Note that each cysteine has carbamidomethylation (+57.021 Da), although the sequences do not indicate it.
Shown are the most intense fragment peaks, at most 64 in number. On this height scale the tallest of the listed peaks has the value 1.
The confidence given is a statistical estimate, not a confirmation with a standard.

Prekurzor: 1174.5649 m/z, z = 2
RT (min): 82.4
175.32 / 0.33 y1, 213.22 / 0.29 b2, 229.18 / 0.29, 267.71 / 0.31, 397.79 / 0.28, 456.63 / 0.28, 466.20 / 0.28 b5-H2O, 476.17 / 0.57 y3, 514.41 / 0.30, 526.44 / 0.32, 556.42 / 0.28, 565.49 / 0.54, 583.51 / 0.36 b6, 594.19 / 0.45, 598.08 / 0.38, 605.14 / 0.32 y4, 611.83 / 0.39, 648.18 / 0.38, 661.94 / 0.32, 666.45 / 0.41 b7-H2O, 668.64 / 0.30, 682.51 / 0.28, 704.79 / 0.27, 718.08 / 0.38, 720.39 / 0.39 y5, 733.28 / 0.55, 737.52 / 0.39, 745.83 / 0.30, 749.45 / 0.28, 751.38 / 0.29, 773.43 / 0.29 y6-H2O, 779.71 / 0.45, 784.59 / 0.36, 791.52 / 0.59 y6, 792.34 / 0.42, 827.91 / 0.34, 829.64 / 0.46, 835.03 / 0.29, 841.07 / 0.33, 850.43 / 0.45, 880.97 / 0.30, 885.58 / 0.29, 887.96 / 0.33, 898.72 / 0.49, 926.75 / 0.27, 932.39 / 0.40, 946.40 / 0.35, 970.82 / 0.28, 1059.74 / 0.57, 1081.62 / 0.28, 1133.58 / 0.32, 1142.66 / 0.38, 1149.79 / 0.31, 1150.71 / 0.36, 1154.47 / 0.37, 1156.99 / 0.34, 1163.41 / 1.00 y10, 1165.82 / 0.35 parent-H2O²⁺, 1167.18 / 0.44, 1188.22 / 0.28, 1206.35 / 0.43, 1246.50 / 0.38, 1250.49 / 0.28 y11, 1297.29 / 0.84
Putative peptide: VLIASVTLAETSGDAEADEWDR
How sure: 90%
Mods: none
Elemental formula: C100H158N26O39
Theoretical neutral mass: 2347.1179 Da
Precursor error: -1.2 ppm
Explained intensity: 23%
Cleavages seen: 9 of 21
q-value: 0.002
Residues the ladder does not order: V1-L2, I3-V6, T7-T11, G13-E16, W20-D21

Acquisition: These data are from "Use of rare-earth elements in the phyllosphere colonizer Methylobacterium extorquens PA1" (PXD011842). The sample material stems from Methylorubrum extorquens PA1. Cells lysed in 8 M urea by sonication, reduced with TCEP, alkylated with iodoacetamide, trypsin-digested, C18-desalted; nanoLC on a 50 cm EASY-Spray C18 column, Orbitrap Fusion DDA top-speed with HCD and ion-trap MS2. Sample conditions: strain: PA1; material: bacterial cells; setting: in planta (Arabidopsis thaliana phyllosphere). Proteolytic enzyme: trypsin. Tandem mass spectra were obtained on Orbitrap Fusion by means of HCD fragmentation. Low-resolution MS/MS; allow 0.5 m/z on fragment masses.